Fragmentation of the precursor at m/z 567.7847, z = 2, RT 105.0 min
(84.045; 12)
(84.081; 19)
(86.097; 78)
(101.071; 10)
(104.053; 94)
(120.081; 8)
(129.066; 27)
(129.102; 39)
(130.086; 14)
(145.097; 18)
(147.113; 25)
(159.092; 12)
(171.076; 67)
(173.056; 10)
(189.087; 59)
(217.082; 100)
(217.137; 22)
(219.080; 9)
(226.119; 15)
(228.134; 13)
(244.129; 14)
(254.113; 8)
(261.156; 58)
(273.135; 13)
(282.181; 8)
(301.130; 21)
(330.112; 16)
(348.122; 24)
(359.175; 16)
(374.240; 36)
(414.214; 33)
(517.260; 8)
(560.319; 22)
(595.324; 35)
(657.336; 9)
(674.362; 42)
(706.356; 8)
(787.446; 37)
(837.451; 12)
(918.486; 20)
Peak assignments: 147.11 (y1 +K) | 261.16 (y2 +N) | 374.24 (y3 +L) | 560.32 (y4 +W) | 674.36 (y5 +N) | 787.45 (y6 +L) | 918.49 (y7 +M) | 517.26 (y8++ +D) | 217.08 (b2 +TD) | 348.12 (b3 +M) | 129.10 (y1-H2O) | 130.09 (y1-NH3) | 244.13 (y2-NH3) | 657.34 (y5-NH3) | 330.11 (b3-H2O) | 189.09 (a2) | 228.13 (internal-LN) | 273.14 (internal-NW-CO) | 301.13 (internal-NW) | 359.18 (internal-MLN) | 414.21 (internal-LNW) | 84.08 (imm. K-NH3) | 86.10 (imm. L/I) | 104.05 (imm. M) | 159.09 (imm. W)
Possible peptides:
1) TDMLNWLNK - 99%
Modified residues: none | Elemental formula: C50H79N13O15S | Monoisotopic mass: 1133.5539 Da | Error: +0.8 ppm | Neutral mass: 1133.555 Da

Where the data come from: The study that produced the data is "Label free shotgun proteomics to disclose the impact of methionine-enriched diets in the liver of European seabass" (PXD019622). Taxonomy: Dicentrarchus labrax. Sample conditions: material: liver; time: 85 days of feeding. The sample was digested using trypsin. For these measurements the instrument was Q Exactive.